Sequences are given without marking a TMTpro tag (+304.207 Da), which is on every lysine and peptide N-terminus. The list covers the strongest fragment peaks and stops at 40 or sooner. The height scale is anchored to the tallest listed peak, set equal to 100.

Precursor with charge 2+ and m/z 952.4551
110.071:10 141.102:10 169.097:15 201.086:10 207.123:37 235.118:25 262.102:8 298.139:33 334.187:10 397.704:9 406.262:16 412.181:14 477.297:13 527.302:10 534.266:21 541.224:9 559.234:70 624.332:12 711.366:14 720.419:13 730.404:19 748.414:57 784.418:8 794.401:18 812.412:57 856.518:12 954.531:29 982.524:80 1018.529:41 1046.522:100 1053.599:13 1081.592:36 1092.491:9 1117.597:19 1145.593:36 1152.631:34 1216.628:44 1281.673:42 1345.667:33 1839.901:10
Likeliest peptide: TAM[Oxidation]STPHVAEPAENE, 0.99
Molecular formula: C73[13C]7H127N19[15N]2O30S; Mass error: +0.1 ppm; Cleavages seen: 10 of 14; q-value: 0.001; From protein: Moesin (Msn, P26041)
Explained peaks: 1046.52 b7, 982.52 b7-64, 559.23 y5, 748.41 b5-64, 812.41 b5, 1216.63 b9, 1281.67 b10-64, 1018.53 a7, 207.12 int. PH-28, 1081.59 b8-64, 1145.59 b8, 1152.63 b9-64, 1345.67 b10, 298.14 int. AEP, 235.12 int. PH, 534.27 int. PHVAE, 1117.60 a8, 794.40 b5-18, 406.26 b1, 169.10 int. PA, 412.18 int. PAEN, 711.37 b4, 477.30 b2, 624.33 b3, 334.19 int. PHV, 141.10 int. PA-28, 110.07 Imm-H, 201.09 int. AE, 1092.49 y10, 541.22 y5-18, 262.10 y2, 784.42 a5

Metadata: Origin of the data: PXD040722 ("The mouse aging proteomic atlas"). The sample analysed here came from Mus musculus. Sample details: strain: C57BL/6J; genotype: wild type; mixed in run: ages 6, 15, 24 and 30 months. Digest: trypsin. The mass spectrometer used for acquisition was Orbitrap Fusion Lumos.